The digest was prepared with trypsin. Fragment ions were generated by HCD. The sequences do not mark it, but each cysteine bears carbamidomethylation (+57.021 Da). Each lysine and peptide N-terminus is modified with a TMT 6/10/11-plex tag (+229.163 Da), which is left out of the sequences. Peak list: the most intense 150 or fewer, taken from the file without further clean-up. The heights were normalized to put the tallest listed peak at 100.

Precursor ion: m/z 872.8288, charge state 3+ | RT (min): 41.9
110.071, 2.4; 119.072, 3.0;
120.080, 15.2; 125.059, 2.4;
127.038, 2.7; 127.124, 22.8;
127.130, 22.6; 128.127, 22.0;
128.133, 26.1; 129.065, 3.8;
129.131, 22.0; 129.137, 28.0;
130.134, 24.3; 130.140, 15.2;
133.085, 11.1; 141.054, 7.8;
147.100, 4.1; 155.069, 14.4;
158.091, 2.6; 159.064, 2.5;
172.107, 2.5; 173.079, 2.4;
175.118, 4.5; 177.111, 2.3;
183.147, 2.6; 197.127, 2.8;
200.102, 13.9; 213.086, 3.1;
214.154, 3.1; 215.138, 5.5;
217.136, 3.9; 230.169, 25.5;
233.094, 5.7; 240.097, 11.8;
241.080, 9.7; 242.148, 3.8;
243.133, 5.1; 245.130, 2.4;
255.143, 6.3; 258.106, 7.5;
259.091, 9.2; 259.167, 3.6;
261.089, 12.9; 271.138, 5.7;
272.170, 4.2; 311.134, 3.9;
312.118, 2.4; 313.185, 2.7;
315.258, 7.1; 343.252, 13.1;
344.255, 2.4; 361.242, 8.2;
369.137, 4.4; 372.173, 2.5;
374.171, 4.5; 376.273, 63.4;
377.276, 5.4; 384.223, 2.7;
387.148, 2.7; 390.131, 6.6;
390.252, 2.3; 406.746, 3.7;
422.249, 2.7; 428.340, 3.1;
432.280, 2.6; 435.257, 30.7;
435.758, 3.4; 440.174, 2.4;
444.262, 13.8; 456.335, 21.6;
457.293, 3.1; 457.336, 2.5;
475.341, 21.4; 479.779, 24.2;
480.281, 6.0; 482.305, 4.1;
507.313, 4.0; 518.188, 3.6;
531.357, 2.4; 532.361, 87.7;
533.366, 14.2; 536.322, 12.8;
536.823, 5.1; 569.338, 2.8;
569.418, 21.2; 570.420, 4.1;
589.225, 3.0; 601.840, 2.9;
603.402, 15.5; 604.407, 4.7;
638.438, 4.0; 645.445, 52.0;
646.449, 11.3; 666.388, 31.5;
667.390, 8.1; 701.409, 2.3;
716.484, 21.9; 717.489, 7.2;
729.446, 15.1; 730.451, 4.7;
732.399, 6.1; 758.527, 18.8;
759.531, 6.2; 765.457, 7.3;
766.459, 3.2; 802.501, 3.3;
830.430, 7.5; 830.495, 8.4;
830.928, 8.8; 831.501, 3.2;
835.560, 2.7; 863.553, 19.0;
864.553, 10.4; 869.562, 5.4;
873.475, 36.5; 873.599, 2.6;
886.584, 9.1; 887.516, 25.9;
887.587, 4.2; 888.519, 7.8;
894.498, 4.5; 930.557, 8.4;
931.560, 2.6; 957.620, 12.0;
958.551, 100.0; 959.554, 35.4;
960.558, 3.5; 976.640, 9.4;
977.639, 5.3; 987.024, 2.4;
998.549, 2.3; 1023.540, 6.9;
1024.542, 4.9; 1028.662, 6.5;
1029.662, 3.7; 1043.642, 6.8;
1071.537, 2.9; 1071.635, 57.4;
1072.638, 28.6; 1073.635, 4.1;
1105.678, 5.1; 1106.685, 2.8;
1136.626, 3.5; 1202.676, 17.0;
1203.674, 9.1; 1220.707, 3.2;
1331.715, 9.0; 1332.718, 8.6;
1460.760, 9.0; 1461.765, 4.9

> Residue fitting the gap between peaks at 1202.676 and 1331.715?
The spacing comes out at 129.039. That corresponds to glutamate (E), residue mass 129.043.

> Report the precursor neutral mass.
M = (m/z − 1.00728) × 3 = 2615.465 Da.

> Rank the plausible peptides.
1. ILLCTGAIMEEQAAQLLGVK | confident, 99%

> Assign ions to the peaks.
376.273 -> y1, 475.341 -> y2, 532.361 -> y3, 645.445 -> y4, 758.527 -> y5, 886.584 -> y6, 957.620 -> y7, 1028.662 -> y8, 343.252 -> b1, 456.335 -> b2, 569.418 -> b3, 729.446 -> b4, 830.495 -> b5, 887.516 -> b6, 958.551 -> b7, 1071.635 -> b8, 1202.676 -> b9, 1331.715 -> b10, 1460.760 -> b11, 869.562 -> y6-NH3, 315.258 -> a1, 428.340 -> a2, 802.501 -> a5, 930.557 -> a7, 1043.642 -> a8, 129.065 -> int(GA), 172.107 -> int(QA-CO), 200.102 -> int(QA), 214.154 -> int(QL-CO), 217.136 -> int(IM-CO), 233.094 -> int(ME-CO), 240.097 -> int(EQ-H2O), 241.080 -> int(EE-H2O), 242.148 -> int(QL), 245.130 -> int(IM), 258.106 -> int(EQ), 259.091 -> int(EE), 261.089 -> int(ME), 271.138 -> int(QAA), 313.185 -> int(AQL), 369.137 -> int(EEQ-H2O), 374.171 -> int(IME), 384.223 -> int(AAQL), 387.148 -> int(EEQ), 390.131 -> int(MEE), 518.188 -> int(MEEQ), 230.169 -> cleaved tag, 127.124 -> tag reporter, 127.130 -> tag reporter, 128.127 -> tag reporter, 128.133 -> tag reporter, 129.131 -> tag reporter, 129.137 -> tag reporter, 130.134 -> tag reporter, 130.140 -> tag reporter, 344.255 -> b1 M+1, 377.276 -> y1 M+1, 457.336 -> b2 M+1, 533.366 -> y3 M+1, 570.420 -> b3 M+1, 646.449 -> y4 M+1, 730.451 -> b4 M+1, 759.531 -> y5 M+1, 831.501 -> b5 M+1, 887.587 -> y6 M+1, 888.519 -> b6 M+1, 931.560 -> a7 M+1, 959.554 -> b7 M+1, 960.558 -> b7 M+2, 1029.662 -> y8 M+1, 1072.638 -> b8 M+1, 1073.635 -> b8 M+2, 1203.674 -> b9 M+1, 1332.718 -> b10 M+1, 1461.765 -> b11 M+1

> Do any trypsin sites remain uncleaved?
Missed cleavages: none.